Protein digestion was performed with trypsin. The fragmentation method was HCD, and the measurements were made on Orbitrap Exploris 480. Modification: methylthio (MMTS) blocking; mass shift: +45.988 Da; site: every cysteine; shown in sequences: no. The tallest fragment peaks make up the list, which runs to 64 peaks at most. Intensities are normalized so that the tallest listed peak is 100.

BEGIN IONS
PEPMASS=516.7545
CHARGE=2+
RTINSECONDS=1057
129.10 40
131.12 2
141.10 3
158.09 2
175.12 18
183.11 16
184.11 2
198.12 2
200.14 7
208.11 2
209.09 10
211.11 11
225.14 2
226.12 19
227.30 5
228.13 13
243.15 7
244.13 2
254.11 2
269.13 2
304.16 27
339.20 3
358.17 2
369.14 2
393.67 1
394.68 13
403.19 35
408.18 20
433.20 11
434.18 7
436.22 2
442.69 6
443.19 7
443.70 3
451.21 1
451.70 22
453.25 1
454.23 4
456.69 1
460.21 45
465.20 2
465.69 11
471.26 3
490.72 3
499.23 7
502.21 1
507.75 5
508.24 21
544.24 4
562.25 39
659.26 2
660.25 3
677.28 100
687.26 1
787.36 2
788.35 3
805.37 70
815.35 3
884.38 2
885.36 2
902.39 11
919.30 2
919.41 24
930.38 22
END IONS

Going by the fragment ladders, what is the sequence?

Converting the precursor at m/z 516.7545 (2+) to neutral mass gives 1031.494 Da.

y ions, from the C-terminus, starting at water plus a proton (19.018):
y1 175.12: +156.10 = R
y2 304.16: +129.04 = E
y3 433.20: +129.04 = E
y4 562.25: +129.05 = E
y5 677.28: +115.03 = D
y6 805.37: +128.09 = K
y7 919.41: +114.04 = N
Last y ion to whole peptide (MH+): 113.09 = L/I

b ladder as read from the N-terminus, with a proton (1.007) as the base:
b2 228.13: +227.12 = a gap (could be A + R, or L/I + N, or Q + V, in either order)
b4 471.26: +243.13 = a gap (could be D + K, or R + S, in either order)

The matched sequence, LNKDEEER, has a theoretical mass of 1031.488 Da. Telling L from I takes more than these masses.

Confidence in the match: 90%
Ions assigned: 158.09 y1-NH3 | 175.12 y1 | 200.14 a2 | 211.11 b2-NH3 | 228.13 b2 | 243.15 int. NK | 244.13 int. KD | 304.16 y2 | 339.20 b3-NH3 | 358.17 int. NKD | 394.68 y6-NH3++ | 403.19 y6++ | 433.20 y3 | 451.21 y7-H2O++ | 451.70 y7-NH3++ | 453.25 b4-H2O | 454.23 b4-NH3 | 460.21 y7++ | 471.26 b4 | 502.21 int. KDEE | 507.75 precursor-H2O++ | 508.24 precursor-NH3++ | 544.24 y4-H2O | 562.25 y4 | 659.26 y5-H2O | 660.25 y5-NH3 | 677.28 y5 | 787.36 y6-H2O | 788.35 y6-NH3 | 805.37 y6 | 902.39 y7-NH3 | 919.41 y7